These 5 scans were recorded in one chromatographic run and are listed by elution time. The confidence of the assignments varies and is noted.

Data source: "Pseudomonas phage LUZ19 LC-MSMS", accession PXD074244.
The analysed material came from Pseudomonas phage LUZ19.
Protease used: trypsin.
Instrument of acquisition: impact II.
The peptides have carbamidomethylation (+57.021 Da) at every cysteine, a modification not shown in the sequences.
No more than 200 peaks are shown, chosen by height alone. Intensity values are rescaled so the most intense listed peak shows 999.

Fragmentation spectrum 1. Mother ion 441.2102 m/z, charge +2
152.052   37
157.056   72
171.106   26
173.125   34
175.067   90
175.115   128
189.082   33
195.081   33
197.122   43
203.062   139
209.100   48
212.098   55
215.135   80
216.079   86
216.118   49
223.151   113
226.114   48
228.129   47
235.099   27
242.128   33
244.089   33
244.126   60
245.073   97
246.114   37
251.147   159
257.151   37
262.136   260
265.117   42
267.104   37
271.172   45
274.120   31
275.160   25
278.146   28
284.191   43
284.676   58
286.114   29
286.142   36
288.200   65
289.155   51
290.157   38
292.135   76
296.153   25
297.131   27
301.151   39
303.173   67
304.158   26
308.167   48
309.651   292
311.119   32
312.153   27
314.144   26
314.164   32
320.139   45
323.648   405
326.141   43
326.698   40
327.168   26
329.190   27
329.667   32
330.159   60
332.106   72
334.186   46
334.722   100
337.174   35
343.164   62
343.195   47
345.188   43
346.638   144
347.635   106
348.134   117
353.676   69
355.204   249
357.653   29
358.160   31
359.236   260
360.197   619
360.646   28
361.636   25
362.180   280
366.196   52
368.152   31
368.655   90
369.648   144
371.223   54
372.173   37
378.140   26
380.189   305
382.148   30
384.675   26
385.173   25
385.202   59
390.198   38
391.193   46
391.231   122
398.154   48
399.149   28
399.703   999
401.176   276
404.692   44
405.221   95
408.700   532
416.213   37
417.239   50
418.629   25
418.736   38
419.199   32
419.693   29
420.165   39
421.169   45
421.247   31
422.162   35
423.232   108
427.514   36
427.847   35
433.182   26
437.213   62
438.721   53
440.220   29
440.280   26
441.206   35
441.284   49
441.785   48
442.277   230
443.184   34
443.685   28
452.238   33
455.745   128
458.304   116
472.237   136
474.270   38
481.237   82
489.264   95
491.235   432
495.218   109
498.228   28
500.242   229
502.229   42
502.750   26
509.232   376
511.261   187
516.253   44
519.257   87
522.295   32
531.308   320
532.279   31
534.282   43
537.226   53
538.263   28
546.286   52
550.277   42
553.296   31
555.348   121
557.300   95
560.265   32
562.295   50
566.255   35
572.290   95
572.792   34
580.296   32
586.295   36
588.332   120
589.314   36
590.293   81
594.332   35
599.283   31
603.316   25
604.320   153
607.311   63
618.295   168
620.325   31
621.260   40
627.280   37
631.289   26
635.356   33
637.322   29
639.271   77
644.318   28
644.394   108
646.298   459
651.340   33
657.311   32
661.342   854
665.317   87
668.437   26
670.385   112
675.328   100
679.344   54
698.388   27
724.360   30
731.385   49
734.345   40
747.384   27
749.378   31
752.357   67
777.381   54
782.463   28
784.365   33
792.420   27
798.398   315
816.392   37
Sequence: none found
Measured neutral mass: 880.406 Da

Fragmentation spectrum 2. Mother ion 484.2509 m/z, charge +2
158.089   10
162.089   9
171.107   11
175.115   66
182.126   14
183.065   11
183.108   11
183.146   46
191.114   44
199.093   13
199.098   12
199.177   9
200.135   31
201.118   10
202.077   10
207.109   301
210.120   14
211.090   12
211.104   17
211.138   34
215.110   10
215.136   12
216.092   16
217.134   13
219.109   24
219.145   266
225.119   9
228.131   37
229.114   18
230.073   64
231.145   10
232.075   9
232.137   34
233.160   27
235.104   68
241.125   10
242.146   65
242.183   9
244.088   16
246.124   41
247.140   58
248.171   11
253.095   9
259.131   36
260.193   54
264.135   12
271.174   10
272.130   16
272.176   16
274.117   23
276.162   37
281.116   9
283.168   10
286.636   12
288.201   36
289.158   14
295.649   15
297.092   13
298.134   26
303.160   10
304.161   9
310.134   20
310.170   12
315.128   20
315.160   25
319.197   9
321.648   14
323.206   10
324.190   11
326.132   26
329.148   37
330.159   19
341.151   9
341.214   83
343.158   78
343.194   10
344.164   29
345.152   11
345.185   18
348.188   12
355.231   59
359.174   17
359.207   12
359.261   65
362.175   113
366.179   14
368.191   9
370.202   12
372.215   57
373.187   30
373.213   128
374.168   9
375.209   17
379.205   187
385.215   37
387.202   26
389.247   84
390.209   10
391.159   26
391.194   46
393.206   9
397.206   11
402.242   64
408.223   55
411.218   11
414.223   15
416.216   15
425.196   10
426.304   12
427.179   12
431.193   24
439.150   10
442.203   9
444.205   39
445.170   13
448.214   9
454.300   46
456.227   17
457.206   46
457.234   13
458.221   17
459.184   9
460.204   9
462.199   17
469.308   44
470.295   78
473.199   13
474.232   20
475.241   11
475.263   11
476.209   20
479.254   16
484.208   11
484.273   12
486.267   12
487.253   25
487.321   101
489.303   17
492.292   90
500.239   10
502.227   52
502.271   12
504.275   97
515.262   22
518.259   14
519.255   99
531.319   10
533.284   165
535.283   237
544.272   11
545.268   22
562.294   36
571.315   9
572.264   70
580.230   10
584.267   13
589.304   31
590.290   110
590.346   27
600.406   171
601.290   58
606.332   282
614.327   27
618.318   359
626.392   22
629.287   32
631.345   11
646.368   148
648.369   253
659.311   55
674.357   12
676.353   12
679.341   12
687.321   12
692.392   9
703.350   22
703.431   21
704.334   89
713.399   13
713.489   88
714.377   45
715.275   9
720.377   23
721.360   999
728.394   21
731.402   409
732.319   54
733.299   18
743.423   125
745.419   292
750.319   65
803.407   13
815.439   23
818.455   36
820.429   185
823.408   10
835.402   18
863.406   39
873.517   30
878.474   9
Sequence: FVN[Deamidated]NIFGR, 0.95
Elemental formula: C45H66N12O12; Measured neutral mass: 966.487 Da
Peak assignments: {"158.089": "y1-NH3", "175.115": "y1", "215.110": "y2-NH3", "219.145": "a2", "232.137": "y2", "247.140": "b2", "343.158": "internal N[Deamidated]NI", "344.164": "internal N[Deamidated]NI isotope", "362.175": "b3", "379.205": "y3", "448.214": "a4", "459.184": "b4-NH3", "475.263": "y4-NH3", "476.209": "b4", "492.292": "y4", "572.264": "b5-NH3", "589.304": "b5", "606.332": "y5", "704.334": "y6-NH3", "721.360": "y6", "803.407": "y7-NH3", "820.429": "y7"}

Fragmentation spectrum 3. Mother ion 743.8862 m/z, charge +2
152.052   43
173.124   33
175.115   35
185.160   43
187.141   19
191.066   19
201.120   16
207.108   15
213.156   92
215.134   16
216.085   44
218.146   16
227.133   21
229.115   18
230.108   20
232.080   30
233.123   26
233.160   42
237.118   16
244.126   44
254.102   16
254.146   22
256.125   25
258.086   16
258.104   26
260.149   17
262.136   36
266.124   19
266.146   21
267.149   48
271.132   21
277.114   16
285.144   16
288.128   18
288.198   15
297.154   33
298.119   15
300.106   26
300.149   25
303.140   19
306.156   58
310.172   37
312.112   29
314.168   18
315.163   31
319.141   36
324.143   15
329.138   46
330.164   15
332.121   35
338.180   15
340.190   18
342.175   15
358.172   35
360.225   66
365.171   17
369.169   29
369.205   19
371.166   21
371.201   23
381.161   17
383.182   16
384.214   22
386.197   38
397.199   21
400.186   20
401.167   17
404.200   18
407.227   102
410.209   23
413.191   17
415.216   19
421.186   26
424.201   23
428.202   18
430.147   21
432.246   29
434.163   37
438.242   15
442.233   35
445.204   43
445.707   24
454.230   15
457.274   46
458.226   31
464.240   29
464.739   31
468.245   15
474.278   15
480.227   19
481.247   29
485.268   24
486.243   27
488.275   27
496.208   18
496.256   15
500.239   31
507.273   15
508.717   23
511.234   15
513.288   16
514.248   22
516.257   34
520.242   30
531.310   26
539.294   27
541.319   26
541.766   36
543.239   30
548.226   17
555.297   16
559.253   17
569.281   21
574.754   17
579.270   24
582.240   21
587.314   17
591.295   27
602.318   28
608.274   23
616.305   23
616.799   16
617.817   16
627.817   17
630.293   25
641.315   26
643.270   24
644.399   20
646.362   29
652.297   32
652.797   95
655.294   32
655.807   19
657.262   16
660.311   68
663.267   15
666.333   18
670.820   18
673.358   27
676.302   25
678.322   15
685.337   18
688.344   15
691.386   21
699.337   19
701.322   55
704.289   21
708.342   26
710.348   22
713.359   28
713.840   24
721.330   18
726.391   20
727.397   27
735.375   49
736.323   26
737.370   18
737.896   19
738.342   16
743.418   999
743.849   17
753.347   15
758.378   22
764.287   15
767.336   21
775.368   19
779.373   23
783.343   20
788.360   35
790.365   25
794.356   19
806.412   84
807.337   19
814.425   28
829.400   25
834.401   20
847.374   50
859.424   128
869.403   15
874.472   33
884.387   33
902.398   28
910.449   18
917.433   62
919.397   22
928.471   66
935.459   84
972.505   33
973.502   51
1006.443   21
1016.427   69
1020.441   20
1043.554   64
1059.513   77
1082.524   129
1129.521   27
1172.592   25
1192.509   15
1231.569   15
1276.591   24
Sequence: LAQEALDAANEALR picked at isotope +2, 0.85; else other, 0.15
Elemental formula: C62H105N19O23; Measured neutral mass: 1485.758 Da (M+2 peak)
Peak assignments: {"288.198": "y2", "442.233": "b4", "488.275": "y4", "602.318": "y5", "673.358": "y6", "726.391": "y7-H2O", "727.397": "y7-H2O isotope", "859.424": "y8", "972.505": "y9", "973.502": "y9 isotope", "1043.554": "y10", "1172.592": "y11"}

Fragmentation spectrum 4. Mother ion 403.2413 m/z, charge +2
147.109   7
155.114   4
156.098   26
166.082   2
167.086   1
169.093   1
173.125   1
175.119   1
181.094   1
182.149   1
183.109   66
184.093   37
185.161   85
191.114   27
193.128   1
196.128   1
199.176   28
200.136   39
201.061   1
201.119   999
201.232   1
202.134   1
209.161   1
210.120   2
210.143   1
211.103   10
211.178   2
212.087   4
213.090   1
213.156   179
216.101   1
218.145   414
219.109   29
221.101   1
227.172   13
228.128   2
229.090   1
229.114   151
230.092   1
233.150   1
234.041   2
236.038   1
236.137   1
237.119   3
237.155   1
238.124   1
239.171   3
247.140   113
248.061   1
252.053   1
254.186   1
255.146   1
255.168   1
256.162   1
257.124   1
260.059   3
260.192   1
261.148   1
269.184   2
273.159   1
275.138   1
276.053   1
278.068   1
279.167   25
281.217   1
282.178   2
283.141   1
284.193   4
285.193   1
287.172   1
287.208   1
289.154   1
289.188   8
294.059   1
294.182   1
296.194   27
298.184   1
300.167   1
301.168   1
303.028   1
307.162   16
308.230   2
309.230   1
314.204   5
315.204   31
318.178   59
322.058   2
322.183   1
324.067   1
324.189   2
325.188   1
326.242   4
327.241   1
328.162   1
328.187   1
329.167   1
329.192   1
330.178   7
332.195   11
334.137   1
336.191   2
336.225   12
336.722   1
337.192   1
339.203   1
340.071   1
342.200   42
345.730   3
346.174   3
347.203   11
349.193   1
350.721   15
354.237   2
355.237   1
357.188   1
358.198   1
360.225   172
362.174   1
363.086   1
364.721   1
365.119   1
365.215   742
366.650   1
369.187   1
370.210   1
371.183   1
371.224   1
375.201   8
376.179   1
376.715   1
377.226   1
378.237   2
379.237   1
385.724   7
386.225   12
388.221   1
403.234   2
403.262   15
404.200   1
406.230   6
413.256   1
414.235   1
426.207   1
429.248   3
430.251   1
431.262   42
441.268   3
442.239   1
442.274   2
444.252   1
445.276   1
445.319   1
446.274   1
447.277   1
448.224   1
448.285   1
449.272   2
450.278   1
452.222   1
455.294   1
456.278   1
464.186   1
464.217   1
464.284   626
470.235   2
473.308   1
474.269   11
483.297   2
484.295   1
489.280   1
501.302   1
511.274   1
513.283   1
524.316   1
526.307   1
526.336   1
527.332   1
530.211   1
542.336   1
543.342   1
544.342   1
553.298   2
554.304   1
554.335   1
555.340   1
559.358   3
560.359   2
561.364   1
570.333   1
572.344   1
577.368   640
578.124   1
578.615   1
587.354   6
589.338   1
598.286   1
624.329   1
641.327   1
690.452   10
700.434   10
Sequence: DLIVFAK, 0.98
Elemental formula: C39H64N8O10; Measured neutral mass: 804.468 Da
Peak assignments: {"147.109": "y1", "201.119": "a2", "211.103": "b2-H2O", "218.145": "y2", "229.114": "b2", "289.188": "y5++", "314.204": "a3", "318.178": "internal VFA", "324.189": "b3-H2O", "326.242": "internal LIV", "342.200": "b3", "345.730": "y6++", "347.203": "y3-H2O", "360.225": "internal IVF", "365.215": "y3", "431.262": "internal IVFA", "441.268": "b4", "442.274": "b4 isotope", "446.274": "y4-H2O", "464.284": "y4", "473.308": "internal LIVF", "570.333": "b5-H2O", "577.368": "y5", "690.452": "y6"}

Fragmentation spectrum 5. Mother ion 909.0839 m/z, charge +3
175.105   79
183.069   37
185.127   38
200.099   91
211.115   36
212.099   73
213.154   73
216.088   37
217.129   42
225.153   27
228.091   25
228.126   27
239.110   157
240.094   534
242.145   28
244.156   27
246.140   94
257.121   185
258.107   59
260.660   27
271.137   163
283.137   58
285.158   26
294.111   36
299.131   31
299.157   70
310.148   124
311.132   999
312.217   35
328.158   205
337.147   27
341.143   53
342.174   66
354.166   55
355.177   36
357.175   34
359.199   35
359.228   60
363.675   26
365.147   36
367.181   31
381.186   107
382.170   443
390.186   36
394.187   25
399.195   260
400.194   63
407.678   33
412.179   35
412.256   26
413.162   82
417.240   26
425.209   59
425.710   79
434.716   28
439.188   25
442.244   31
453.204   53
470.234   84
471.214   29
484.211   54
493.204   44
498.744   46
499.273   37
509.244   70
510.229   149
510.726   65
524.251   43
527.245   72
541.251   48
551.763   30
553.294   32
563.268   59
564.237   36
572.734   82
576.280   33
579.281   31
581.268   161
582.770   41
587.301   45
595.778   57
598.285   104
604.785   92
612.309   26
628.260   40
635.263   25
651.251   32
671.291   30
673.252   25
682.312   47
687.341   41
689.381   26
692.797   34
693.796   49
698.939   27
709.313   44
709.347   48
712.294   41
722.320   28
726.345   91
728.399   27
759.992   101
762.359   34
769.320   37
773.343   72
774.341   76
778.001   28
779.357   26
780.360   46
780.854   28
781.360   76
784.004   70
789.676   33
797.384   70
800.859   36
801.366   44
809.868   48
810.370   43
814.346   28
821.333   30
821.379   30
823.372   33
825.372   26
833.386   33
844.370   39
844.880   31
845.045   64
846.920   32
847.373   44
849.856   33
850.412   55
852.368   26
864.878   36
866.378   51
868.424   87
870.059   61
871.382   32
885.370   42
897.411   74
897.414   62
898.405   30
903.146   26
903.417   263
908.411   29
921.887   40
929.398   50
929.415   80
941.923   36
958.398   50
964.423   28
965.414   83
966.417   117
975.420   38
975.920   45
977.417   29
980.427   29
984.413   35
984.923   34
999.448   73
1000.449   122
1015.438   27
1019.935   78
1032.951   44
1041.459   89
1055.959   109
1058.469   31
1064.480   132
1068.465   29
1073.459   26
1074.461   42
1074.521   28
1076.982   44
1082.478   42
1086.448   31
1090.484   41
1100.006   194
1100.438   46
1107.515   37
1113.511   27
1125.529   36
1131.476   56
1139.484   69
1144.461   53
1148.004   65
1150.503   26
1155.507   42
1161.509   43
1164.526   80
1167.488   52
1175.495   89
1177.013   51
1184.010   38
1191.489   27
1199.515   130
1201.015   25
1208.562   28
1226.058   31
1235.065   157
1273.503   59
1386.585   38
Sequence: QQAAQAQAAQETLLEGASDMTNALAGV and a potassium ion in place of a proton (+37.956 Da), position not fixed by the fragments, 0.90
Measured neutral mass: 2724.230 Da
Peak assignments: {"175.105": "y2", "185.127": "internal AL", "239.110": "b2-H2O", "240.094": "b2-NH3", "246.140": "y3", "257.121": "b2", "258.107": "internal QE", "271.137": "internal QAA", "310.148": "b3-H2O", "311.132": "b3-NH3", "328.158": "b3", "342.174": "internal AAQA", "359.228": "y4", "381.186": "b4-H2O", "382.170": "b4-NH3", "399.195": "b4", "509.244": "b5-H2O", "510.229": "b5-NH3", "527.245": "b5", "581.268": "b6-NH3", "598.285": "b6", "709.313": "b7-NH3", "726.345": "b7", "780.360": "b8-NH3", "797.384": "b8", "850.412": "b9-H2O", "868.424": "b9", "903.417": "prec-NH3+++", "929.398": "y9", "1107.515": "b11-H2O", "1125.529": "b11", "1144.461": "y12", "1208.562": "b12-H2O", "1273.503": "y13", "1386.585": "y14"}